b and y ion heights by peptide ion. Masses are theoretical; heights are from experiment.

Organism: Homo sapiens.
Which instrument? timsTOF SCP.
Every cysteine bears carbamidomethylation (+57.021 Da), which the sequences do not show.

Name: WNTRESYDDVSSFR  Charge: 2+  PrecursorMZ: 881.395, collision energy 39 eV
595.32; 905 [y5]
825.37; 576 [y7]
937.42; 540 [b7]
988.44; 999 [y8]
1052.44; 846 [b8]
1167.47; 576 [b9]

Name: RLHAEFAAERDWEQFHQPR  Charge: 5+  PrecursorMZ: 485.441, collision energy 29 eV
269.15; 305 [y4²⁺]
270.19; 524 [b2]
272.17; 559 [y2]
304.17; 709 [b5²⁺]
342.68; 465 [y5²⁺]
377.70; 519 [b6²⁺]
400.23; 375 [y3]
407.25; 999 [b3]
448.74; 559 [b8²⁺]
478.29; 569 [b4]
537.29; 539 [y4]
607.33; 944 [b5]
648.83; 529 [b11²⁺]
684.36; 724 [y5]
741.87; 425 [b12²⁺]
754.40; 300 [b6]
764.36; 445 [y11²⁺]
799.88; 455 [y12²⁺]
806.39; 475 [b13²⁺]
812.42; 544 [y6]
835.40; 215 [y13²⁺]
870.42; 260 [b14²⁺]
908.93; 764 [y14²⁺]
941.46; 340 [y7]
1025.52; 240 [b9]
1242.57; 375 [y9]

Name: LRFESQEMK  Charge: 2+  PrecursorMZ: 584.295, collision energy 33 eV
270.19; 772 [b2]
278.15; 799 [y2]
407.20; 661 [y3]
546.30; 785 [b4]
622.29; 999 [y5]
761.39; 475 [b6]
890.44; 868 [b7]
898.40; 496 [y7]
1021.48; 420 [b8]

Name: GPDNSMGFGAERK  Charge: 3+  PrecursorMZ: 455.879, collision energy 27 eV
252.15; 328 [y4²⁺]
270.11; 176 [b3]
280.66; 414 [y5²⁺]
303.21; 315 [y2]
354.20; 68 [y6²⁺]
382.71; 378 [y7²⁺]
384.15; 317 [b4]
432.26; 509 [y3]
448.23; 333 [y8²⁺]
471.18; 225 [b5]
491.74; 351 [y9²⁺]
503.29; 417 [y4]
548.76; 283 [y10²⁺]
560.32; 999 [y5]
602.22; 236 [b6]
606.28; 409 [y11²⁺]
654.80; 186 [y12²⁺]
659.25; 157 [b7]
707.38; 220 [y6]
764.40; 467 [y7]
895.45; 76 [y8]
982.48; 168 [y9]

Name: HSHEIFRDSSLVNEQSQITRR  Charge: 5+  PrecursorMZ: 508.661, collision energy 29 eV
337.21; 427 [y5²⁺]
362.16; 225 [b3]
376.18; 296 [b6²⁺]
380.72; 488 [y6²⁺]
444.75; 337 [y7²⁺]
491.20; 206 [b4]
509.28; 405 [y8²⁺]
511.74; 64 [b8²⁺]
555.26; 591 [b9²⁺]
566.30; 999 [y9²⁺]
598.78; 498 [b10²⁺]
615.83; 418 [y10²⁺]
655.32; 353 [b11²⁺]
673.41; 273 [y5]
760.44; 235 [y6]
907.45; 167 [b7]

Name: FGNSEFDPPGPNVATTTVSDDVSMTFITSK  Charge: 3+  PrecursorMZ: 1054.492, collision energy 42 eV
406.17; 681 [b4]
448.28; 772 [y4]
535.21; 598 [b5]
595.34; 454 [y5]
682.28; 870 [b6]
696.39; 257 [y6]
797.31; 507 [b7]
827.43; 568 [y7]
866.92; 507 [y16²⁺]
914.47; 832 [y8]
991.42; 938 [b9]
1008.99; 855 [y19²⁺]
1048.44; 303 [b10]
1057.52; 999 [y20²⁺]
1128.56; 242 [y10]
1330.62; 68 [y12]
1358.60; 348 [b13]

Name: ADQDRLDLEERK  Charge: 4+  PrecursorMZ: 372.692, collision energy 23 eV
303.21; 999 [y2]
432.26; 326 [y3]
529.80; 199 [y8²⁺]
561.30; 740 [y4]
587.31; 358 [y9²⁺]
651.34; 219 [y10²⁺]
674.38; 267 [y5]
789.41; 191 [y6]

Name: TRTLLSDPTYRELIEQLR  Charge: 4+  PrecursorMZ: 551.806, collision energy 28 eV
293.19; 410 [b5²⁺]
359.20; 651 [b3]
416.26; 283 [y3]
472.29; 754 [b4]
493.27; 440 [b9²⁺]
528.81; 387 [y8²⁺]
545.30; 719 [y4]
585.37; 505 [b5]
610.34; 448 [y9²⁺]
652.85; 341 [b11²⁺]
658.39; 436 [y5]
660.87; 915 [y10²⁺]
672.40; 566 [b6]
709.39; 999 [y11²⁺]
717.37; 352 [b12²⁺]
766.91; 92 [y12²⁺]
771.47; 210 [y6]
773.91; 302 [b13²⁺]
787.43; 846 [b7]
810.42; 306 [y13²⁺]
866.97; 394 [y14²⁺]
894.98; 368 [b15²⁺]
900.51; 321 [y7]

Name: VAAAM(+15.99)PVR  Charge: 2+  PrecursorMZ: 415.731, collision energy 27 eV
242.15; 319 [b3]
313.19; 431 [b4]
371.24; 999 [y3]
518.28; 896 [y4]
589.31; 551 [y5]
660.35; 758 [y6]
731.39; 655 [y7]

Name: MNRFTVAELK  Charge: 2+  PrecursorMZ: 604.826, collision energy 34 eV
260.20; 182 [y2]
389.24; 569 [y3]
402.19; 309 [b3]
460.28; 660 [y4]
549.26; 999 [b4]
559.34; 672 [y5]
650.31; 375 [b5]
749.38; 406 [b6]
807.46; 678 [y7]
820.41; 357 [b7]
949.46; 841 [b8]
1062.54; 254 [b9]

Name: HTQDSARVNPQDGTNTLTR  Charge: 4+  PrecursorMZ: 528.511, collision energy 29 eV
276.17; 795 [y2]
389.25; 524 [y3]
448.22; 97 [b8²⁺]
490.30; 766 [y4]
505.24; 912 [b9²⁺]
604.34; 582 [y5]
658.33; 892 [y12²⁺]
675.31; 999 [b12²⁺]
703.82; 766 [b13²⁺]
705.39; 388 [y6]
762.41; 466 [y7]
796.37; 514 [b7]
877.44; 699 [y8]
1009.48; 349 [b9]